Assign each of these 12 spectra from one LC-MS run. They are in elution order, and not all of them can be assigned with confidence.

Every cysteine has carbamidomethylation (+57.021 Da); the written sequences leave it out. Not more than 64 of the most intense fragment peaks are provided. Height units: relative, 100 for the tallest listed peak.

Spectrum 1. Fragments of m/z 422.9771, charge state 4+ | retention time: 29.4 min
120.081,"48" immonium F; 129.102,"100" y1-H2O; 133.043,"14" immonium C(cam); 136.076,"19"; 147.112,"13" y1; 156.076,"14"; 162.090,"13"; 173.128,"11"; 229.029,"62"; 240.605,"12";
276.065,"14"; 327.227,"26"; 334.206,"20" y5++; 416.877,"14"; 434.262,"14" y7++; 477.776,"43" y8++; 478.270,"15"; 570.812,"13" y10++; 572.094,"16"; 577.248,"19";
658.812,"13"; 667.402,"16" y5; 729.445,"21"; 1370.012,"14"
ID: KFICDASSLHQVRK
P(correct): 90%

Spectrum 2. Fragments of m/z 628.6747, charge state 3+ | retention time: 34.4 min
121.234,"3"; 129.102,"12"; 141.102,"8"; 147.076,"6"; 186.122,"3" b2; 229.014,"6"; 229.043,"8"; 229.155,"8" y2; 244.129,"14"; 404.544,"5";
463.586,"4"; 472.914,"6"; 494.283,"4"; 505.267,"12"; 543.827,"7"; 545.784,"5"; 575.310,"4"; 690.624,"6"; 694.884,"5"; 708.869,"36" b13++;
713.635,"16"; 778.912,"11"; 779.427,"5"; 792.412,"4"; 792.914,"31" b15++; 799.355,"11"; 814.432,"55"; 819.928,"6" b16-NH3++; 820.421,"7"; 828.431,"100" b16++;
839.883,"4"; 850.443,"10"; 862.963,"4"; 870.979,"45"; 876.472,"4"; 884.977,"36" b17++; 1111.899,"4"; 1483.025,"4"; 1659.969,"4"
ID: KGGPRPRPEPSQEPAALP
P(correct): 90%

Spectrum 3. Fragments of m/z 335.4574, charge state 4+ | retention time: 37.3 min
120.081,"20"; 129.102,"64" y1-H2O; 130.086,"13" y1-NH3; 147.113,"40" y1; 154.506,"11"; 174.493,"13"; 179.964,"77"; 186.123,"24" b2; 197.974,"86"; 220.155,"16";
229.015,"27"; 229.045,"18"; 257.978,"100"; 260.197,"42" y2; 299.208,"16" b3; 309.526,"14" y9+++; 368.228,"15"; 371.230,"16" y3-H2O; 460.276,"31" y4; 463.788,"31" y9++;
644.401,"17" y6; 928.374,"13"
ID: KGLNPGKAIAEIK
P(correct): 99%

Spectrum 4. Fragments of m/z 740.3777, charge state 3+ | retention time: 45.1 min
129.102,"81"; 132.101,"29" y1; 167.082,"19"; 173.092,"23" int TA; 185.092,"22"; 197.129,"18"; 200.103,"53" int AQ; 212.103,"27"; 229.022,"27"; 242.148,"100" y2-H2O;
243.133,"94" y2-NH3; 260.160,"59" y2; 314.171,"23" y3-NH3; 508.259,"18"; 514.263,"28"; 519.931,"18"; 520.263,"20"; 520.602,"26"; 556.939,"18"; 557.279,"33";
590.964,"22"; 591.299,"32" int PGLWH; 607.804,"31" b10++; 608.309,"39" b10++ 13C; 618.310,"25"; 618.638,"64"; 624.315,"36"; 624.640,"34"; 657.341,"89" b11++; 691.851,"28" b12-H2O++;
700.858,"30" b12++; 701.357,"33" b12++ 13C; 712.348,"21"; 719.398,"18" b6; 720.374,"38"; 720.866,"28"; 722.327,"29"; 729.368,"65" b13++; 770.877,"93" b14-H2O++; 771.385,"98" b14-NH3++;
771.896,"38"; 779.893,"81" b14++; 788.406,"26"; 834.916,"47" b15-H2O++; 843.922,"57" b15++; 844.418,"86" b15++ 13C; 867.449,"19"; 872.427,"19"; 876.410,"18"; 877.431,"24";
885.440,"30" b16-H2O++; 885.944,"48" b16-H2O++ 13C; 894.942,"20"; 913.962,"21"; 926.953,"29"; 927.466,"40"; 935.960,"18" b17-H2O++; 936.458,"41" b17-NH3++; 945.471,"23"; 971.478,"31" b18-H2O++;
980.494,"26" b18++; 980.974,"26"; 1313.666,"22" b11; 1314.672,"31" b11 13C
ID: KPGLWHHQTEVSGTQTTAQL
P(correct): 90%

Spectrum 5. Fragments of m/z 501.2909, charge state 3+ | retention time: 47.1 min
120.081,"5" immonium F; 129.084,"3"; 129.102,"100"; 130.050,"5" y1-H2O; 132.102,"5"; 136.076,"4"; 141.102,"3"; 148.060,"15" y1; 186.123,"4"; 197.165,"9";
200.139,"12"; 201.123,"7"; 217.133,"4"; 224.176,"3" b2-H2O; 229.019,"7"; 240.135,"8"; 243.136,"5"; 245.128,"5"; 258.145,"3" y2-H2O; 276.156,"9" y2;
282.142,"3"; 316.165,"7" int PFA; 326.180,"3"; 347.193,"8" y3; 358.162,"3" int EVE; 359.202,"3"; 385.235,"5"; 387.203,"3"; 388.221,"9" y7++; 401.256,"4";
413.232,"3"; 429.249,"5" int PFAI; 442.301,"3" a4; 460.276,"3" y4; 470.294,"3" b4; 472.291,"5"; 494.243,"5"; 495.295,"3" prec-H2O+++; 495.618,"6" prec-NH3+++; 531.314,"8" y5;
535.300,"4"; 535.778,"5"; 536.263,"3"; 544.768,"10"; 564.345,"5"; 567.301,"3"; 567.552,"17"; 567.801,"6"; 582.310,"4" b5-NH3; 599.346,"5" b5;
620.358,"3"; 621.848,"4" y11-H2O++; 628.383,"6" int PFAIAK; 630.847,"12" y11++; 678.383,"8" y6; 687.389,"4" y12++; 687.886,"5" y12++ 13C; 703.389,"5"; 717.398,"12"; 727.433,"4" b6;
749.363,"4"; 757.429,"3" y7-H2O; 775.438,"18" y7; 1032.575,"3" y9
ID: KIEVEKPFAIAKE
P(correct): 99%

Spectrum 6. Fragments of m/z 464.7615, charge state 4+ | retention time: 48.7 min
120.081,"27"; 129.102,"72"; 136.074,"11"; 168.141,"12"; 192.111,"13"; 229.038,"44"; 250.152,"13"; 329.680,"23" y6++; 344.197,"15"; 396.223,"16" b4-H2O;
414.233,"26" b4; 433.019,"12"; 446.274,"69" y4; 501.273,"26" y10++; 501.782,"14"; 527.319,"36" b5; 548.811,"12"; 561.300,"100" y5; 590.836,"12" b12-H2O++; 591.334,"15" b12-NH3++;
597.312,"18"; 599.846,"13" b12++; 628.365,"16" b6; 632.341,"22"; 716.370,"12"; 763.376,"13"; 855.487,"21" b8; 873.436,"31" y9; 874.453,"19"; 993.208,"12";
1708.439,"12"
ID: KGIDLTQVKGTGPDGRIT
P(correct): 90%

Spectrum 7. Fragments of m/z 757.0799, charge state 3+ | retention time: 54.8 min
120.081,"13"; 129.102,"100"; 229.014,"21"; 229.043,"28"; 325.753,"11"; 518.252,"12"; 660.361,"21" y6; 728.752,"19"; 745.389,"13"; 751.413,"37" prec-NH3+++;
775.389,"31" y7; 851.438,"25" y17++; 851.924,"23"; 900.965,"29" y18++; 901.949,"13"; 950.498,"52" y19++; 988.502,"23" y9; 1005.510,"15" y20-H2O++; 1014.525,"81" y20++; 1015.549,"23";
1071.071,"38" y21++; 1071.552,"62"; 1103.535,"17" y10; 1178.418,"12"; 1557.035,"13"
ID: KLQVVGRAGTGVDNVDLEAATR
P(correct): 90%

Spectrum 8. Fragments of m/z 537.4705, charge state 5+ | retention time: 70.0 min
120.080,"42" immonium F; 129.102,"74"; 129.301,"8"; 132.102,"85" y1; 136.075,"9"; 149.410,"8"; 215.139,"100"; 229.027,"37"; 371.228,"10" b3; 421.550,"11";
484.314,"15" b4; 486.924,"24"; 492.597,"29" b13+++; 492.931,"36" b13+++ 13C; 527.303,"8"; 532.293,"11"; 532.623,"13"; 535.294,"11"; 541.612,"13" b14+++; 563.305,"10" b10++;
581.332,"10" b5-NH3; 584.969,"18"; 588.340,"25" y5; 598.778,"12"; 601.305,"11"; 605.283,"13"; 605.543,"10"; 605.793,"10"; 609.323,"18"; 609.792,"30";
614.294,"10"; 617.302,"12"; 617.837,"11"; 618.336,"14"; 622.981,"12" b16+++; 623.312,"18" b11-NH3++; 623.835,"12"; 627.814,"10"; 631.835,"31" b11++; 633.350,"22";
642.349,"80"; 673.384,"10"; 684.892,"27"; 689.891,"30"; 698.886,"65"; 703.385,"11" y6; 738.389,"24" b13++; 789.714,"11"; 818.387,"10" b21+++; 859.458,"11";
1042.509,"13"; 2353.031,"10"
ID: KEIINVGHSFHVNFEDNDNRSVL
P(correct): 99%

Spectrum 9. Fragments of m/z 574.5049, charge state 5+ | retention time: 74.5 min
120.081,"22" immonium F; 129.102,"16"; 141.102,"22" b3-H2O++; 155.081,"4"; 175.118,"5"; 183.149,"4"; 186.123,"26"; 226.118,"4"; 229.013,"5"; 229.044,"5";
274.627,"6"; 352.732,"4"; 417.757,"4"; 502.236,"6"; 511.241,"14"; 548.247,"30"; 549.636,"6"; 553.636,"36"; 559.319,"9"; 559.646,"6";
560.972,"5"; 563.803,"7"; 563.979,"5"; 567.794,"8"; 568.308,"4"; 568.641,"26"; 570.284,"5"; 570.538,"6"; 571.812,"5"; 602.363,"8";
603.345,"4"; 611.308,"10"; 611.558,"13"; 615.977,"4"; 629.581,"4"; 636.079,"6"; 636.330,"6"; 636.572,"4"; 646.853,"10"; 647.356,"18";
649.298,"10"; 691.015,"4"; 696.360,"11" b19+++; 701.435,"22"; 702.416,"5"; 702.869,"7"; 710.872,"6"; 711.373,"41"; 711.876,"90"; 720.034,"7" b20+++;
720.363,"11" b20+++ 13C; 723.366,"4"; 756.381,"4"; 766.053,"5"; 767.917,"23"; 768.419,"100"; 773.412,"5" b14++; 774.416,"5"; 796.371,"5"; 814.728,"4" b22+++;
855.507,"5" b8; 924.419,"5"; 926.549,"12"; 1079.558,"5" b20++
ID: KAVESLRAISHEHSPSDLEAHFVPLV
P(correct): 60%

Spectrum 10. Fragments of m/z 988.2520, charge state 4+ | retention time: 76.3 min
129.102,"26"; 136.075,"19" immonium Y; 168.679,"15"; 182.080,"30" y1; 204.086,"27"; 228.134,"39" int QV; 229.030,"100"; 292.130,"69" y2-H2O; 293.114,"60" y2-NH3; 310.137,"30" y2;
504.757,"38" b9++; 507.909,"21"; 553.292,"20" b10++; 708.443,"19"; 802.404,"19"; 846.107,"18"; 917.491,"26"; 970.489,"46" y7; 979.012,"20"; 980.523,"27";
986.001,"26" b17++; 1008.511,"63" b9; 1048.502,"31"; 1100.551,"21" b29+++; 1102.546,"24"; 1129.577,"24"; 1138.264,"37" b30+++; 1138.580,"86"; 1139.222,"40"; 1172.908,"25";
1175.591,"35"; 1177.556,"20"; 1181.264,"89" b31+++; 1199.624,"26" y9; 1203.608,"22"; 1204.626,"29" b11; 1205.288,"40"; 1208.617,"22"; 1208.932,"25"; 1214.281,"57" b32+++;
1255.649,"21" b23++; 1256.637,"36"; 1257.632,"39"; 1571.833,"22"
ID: KVHKEDDGVPVICQVEHPAVTGNLQTQRYLEVQY
P(correct): 90%

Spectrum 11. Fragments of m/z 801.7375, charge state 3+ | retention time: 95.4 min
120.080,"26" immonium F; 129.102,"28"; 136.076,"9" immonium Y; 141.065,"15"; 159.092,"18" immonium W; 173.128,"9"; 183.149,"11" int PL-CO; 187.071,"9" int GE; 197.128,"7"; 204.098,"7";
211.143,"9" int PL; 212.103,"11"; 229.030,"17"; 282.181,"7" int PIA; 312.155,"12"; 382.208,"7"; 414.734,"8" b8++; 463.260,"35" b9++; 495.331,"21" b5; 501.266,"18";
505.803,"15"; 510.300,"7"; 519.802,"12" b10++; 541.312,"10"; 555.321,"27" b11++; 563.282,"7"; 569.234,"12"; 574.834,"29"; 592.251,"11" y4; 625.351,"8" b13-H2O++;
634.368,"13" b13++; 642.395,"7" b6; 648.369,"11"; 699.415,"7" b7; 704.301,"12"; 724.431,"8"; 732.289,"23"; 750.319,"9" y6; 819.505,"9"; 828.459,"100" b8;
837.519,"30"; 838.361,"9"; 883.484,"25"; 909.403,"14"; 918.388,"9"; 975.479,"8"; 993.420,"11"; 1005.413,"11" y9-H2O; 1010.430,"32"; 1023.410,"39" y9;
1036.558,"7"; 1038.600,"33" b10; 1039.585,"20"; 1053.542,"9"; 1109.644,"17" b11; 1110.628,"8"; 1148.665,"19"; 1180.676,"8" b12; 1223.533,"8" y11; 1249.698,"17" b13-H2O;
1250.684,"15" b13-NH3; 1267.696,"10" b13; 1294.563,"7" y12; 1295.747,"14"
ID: KGPLVFGEPIAASLGTDGTHYWS
P(correct): 99%

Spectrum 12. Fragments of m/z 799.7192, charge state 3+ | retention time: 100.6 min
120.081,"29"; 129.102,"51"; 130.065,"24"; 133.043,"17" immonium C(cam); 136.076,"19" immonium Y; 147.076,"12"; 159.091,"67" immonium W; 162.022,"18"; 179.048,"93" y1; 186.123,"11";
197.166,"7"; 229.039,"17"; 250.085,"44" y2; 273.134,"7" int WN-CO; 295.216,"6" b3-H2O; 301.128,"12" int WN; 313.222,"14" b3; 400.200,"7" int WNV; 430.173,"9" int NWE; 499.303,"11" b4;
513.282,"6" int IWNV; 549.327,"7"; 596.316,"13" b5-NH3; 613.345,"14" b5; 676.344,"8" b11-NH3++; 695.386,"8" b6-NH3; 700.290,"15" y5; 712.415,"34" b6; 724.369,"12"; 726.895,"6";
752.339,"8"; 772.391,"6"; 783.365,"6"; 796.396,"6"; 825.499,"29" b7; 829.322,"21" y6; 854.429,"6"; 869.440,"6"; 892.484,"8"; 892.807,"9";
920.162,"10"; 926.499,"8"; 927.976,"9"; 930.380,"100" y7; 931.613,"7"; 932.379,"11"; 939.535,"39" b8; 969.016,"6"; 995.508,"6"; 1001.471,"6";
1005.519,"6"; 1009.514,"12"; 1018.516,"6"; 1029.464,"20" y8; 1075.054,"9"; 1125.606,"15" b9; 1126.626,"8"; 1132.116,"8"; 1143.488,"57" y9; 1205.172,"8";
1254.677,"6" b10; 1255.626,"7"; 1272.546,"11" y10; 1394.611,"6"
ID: KAIWNVINWENVTERYMAC
P(correct): 99%

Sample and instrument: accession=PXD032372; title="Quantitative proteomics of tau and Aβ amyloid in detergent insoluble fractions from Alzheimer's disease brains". Sampled organism(s): Homo sapiens. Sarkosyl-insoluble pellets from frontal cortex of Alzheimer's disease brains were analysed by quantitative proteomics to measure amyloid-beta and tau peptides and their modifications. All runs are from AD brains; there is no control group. 1% sarkosyl extraction of frontal cortex, 100,000g pellet, trypsin or Lys-N digestion, stable isotope labelled standards, label-free LC-MS/MS on Orbitrap. Sample details: material: frontal cortex; clinical group: Alzheimer's disease. The proteins had been digested by Lys-N. How were the spectra acquired? On Orbitrap Eclipse, using HCD.